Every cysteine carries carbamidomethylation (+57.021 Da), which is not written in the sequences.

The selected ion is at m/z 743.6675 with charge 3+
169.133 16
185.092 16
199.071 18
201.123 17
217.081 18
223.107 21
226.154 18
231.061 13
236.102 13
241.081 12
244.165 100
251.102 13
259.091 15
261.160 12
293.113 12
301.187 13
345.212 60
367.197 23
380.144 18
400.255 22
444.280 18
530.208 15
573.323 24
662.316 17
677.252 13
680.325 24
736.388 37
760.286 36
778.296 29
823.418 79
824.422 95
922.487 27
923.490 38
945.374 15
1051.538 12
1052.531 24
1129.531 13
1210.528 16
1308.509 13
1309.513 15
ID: SPLS(ph)PDTPSSEEVSYEVTPK 90% or S(ph)PLSPDTPSSEEVSYEVTPK 5%
Modifications: phosphorylation on S4; Monoisotopic mass: 2227.9774 Da; Intensity explained: 67%; Neutral mass: 2227.981 Da; Order not shown by the fragments: S1-P2, L3-D6, P8-E11, P19-K20
Assignments for the first candidate:
169.133 16 unknown
185.092 16 b(2)+
199.071 18 int(DT-H2O)
201.123 17 int(VT)
217.081 18 int(DT)
223.107 21 int(SY-CO)
226.154 18 y(2)-H2O+
231.061 13 unknown
236.102 13 unknown
241.081 12 int(EE-H2O)
244.165 100 y(2)+
251.102 13 int(SY)
259.091 15 int(EE)
261.160 12 unknown
293.113 12 int(YE)
301.187 13 unknown
345.212 60 y(3)+
367.197 23 b(4)-H3PO4+
380.144 18 int(SYE)
400.255 22 unknown
444.280 18 y(4)+
530.208 15 int(PSSEE)
573.323 24 y(5)+
662.316 17 unknown
677.252 13 b(6)+
680.325 24 b(7)-H3PO4+
736.388 37 y(6)+
760.286 36 b(7)-H2O+
778.296 29 b(7)+
823.418 79 y(7)+
824.422 95 unknown
922.487 27 y(8)+
923.490 38 unknown
945.374 15 unknown
1051.538 12 y(9)+
1052.531 24 unknown
1129.531 13 unknown
1210.528 16 unknown
1308.509 13 unknown
1309.513 15 unknown

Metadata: The study covers Macaca mulatta and Rattus norvegicus. Digestion: trypsin. For these measurements the instrument was Q Exactive.